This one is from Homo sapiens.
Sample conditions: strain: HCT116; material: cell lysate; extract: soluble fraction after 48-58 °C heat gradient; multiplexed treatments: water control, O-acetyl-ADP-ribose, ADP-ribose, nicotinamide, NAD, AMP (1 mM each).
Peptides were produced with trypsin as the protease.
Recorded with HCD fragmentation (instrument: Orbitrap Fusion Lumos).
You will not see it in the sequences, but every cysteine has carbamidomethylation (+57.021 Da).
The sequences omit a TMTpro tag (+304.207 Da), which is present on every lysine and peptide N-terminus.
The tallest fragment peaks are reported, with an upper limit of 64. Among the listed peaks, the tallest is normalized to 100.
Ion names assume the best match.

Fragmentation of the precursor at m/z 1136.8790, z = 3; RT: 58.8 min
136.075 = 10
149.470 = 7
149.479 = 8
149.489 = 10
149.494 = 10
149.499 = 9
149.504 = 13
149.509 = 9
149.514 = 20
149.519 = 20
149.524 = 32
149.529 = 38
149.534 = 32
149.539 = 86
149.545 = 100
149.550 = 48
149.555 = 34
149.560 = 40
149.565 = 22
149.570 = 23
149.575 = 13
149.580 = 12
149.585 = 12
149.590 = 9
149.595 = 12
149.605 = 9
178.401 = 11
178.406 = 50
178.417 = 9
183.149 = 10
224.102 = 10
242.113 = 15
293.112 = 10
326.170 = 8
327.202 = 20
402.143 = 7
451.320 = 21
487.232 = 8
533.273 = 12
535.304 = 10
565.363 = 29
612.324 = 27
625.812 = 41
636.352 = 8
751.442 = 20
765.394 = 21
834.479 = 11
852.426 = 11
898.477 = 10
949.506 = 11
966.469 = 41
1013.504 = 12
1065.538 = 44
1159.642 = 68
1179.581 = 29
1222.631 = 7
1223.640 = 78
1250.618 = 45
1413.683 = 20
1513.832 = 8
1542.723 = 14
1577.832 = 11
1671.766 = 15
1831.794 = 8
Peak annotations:
ion	m/z
y7	1223.640
y7-CH4SO	1159.642
b9	1250.618
b7	1065.538
b6	966.469
y2	565.363
b8	1179.581
y7 2+	612.324
b4	765.394
y1	451.320
b10	1413.683
y3	751.442
PSG internal	242.113
b12	1671.766
b11	1542.723
y5	1013.504
y4-CH4SO	834.479
b5	852.426
y5-CH4SO	949.506
y11	1577.832
b2	535.304
y4	898.477
immonium Y	136.075
PSG-H2O internal	224.102
PID internal	326.170
y11-CH4SO	1513.832
b13	1831.794
b3	636.352
a9	1222.631
CPSG internal	402.143
Peptide: TETESNVNAYEECPSGIPIDM[Oxidation]WNK
Match confidence: near certain
Alternatives: none
Modifications: oxidation on M21; Molecular formula: C134[13C]14H228N32[15N]4O51S2; Calculated monoisotopic mass: 3407.6147 Da; Precursor error: +0.1 ppm; Protein: Protein FAM204A (FAM204A, Q9H8W3); Species: Homo sapiens; Order not shown by the fragments: T1-E2, P14-I17, P18-I19